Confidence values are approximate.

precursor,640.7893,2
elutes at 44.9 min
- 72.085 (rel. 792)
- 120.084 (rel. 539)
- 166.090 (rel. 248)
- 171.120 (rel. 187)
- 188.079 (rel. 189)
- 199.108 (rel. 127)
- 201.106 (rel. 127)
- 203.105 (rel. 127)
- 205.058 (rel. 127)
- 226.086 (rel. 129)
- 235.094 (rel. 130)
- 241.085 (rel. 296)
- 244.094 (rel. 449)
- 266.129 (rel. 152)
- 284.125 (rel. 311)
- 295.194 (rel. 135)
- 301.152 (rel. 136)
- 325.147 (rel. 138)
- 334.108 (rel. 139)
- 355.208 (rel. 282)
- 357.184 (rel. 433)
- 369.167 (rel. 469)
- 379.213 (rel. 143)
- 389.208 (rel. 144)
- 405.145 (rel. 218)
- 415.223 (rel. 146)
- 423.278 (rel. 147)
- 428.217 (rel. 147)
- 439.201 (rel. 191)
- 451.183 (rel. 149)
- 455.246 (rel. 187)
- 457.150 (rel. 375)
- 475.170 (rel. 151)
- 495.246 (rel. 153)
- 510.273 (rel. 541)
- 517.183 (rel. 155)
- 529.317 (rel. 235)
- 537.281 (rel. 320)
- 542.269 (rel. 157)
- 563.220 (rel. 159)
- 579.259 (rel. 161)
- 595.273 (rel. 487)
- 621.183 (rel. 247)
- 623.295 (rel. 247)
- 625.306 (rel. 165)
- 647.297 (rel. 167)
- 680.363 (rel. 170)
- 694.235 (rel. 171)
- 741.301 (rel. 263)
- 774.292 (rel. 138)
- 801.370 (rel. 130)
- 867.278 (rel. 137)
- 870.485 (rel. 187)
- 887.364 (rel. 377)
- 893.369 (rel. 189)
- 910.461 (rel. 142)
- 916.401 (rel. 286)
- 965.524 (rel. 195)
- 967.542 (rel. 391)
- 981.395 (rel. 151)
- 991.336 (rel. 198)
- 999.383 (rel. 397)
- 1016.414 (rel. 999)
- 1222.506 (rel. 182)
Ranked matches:
* NEIANSEEEVF	98%
Chemical formula: C54H81N13O23
Error: +5.6 ppm
Share of listed intensity explained: 22%
Cleavages seen: 5 of 10
Taxon: Homo sapiens
Marked peaks:
- 72.085 (rel. 792) [n/a]
- 120.084 (rel. 539) [n/a]
- 166.090 (rel. 248) [n/a]
- 171.120 (rel. 187) [n/a]
- 188.079 (rel. 189) [n/a]
- 199.108 (rel. 127) [n/a]
- 201.106 (rel. 127) [n/a]
- 203.105 (rel. 127) [n/a]
- 205.058 (rel. 127) [n/a]
- 226.086 (rel. 129) [b2-H2O]
- 235.094 (rel. 130) [n/a]
- 241.085 (rel. 296) [n/a]
- 244.094 (rel. 449) [b2]
- 266.129 (rel. 152) [n/a]
- 284.125 (rel. 311) [n/a]
- 295.194 (rel. 135) [n/a]
- 301.152 (rel. 136) [n/a]
- 325.147 (rel. 138) [n/a]
- 334.108 (rel. 139) [n/a]
- 355.208 (rel. 282) [n/a]
- 357.184 (rel. 433) [b3]
- 369.167 (rel. 469) [n/a]
- 379.213 (rel. 143) [n/a]
- 389.208 (rel. 144) [n/a]
- 405.145 (rel. 218) [n/a]
- 415.223 (rel. 146) [n/a]
- 423.278 (rel. 147) [n/a]
- 428.217 (rel. 147) [b4]
- 439.201 (rel. 191) [n/a]
- 451.183 (rel. 149) [n/a]
- 455.246 (rel. 187) [n/a]
- 457.150 (rel. 375) [n/a]
- 475.170 (rel. 151) [int. SEEE]
- 495.246 (rel. 153) [n/a]
- 510.273 (rel. 541) [n/a]
- 517.183 (rel. 155) [n/a]
- 529.317 (rel. 235) [n/a]
- 537.281 (rel. 320) [n/a]
- 542.269 (rel. 157) [n/a]
- 563.220 (rel. 159) [n/a]
- 579.259 (rel. 161) [n/a]
- 595.273 (rel. 487) [n/a]
- 621.183 (rel. 247) [n/a]
- 623.295 (rel. 247) [n/a]
- 625.306 (rel. 165) [n/a]
- 647.297 (rel. 167) [n/a]
- 680.363 (rel. 170) [n/a]
- 694.235 (rel. 171) [n/a]
- 741.301 (rel. 263) [b7-NH3]
- 774.292 (rel. 138) [n/a]
- 801.370 (rel. 130) [n/a]
- 867.278 (rel. 137) [n/a]
- 870.485 (rel. 187) [n/a]
- 887.364 (rel. 377) [b8]
- 893.369 (rel. 189) [n/a]
- 910.461 (rel. 142) [n/a]
- 916.401 (rel. 286) [n/a]
- 965.524 (rel. 195) [n/a]
- 967.542 (rel. 391) [n/a]
- 981.395 (rel. 151) [n/a]
- 991.336 (rel. 198) [n/a]
- 999.383 (rel. 397) [b9-NH3]
- 1016.414 (rel. 999) [b9]
- 1222.506 (rel. 182) [n/a]

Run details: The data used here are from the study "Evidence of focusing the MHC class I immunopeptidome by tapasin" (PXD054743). The sample was obtained from Homo sapiens. Experimental condition: strain: LCL 721.220; material: B-lymphoblast cell line; genotype: HLA-B*44:05 with tapasin; extract: MHC class I immunoaffinity purified peptides, acid eluted; fraction: 6. No enzymatic digestion preceded the measurement of these peptides. Mass spectrometer: TripleTOF 5600.